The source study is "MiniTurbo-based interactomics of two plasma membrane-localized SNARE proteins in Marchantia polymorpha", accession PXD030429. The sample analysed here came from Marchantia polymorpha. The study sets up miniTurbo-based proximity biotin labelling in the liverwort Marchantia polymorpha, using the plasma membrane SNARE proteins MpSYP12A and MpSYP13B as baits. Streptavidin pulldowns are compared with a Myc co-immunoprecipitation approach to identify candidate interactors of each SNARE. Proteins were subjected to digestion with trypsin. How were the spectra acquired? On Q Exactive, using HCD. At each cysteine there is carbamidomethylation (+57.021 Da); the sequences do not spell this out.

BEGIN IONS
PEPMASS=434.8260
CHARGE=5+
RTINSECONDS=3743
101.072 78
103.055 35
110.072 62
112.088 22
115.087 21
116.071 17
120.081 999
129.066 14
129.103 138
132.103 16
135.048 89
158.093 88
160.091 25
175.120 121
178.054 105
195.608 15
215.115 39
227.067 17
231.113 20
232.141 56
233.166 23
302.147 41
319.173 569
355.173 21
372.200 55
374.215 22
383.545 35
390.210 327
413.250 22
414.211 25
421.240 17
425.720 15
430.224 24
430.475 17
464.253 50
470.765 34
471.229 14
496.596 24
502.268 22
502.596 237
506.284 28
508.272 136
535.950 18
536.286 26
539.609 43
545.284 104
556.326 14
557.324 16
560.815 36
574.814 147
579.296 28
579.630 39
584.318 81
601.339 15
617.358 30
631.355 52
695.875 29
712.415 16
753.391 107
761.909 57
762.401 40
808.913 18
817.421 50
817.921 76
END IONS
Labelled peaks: immonium Q = 101.072, immonium H = 110.072, immonium R-NH3 = 112.088, immonium F = 120.081, y(1)-NH3 = 158.093, y(3)++ = 160.091, y(1) = 175.120, y(4)++ = 195.608, y(2)-NH3 = 215.115, y(2) = 232.141, y(3)-NH3 = 302.147, y(3) = 319.173, y(4)-H2O = 372.200, b(10)+++ = 383.545, y(4) = 390.210, b(7)++ = 413.250, b(3) = 414.211, b(11)+++ = 421.240, b(12)+++ = 464.253, b(8)++ = 470.765, b(4) = 471.229, b(13)+++ = 502.596, b(9)++ = 506.284, b(14)+++ = 545.284, b(10)++ = 574.814, b(5) = 584.318, b(11)++ = 631.355, b(12)++ = 695.875, b(6) = 712.415, b(13)++ = 753.391, b(14)-NH3++ = 808.913, b(14)++ = 817.421, b(14)++ M+1 = 817.921
Best candidate: RQEGLKLDAHLEDQFASGR (prob. 0.99)
Modifications: none
Calculated mass: 2169.0927 Da
Precursor error: +0.4 ppm
Explained intensity: 76%
Bond coverage: 16 of 18
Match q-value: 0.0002
Protein: 40S ribosomal protein S8 (AXG93_4343s1180, A0A176VVF4)
Location: 157-175
Protein's organism: Marchantia polymorpha
Precursor neutral mass: 2169.094 Da
Order not fixed by the main ion series: R1-E3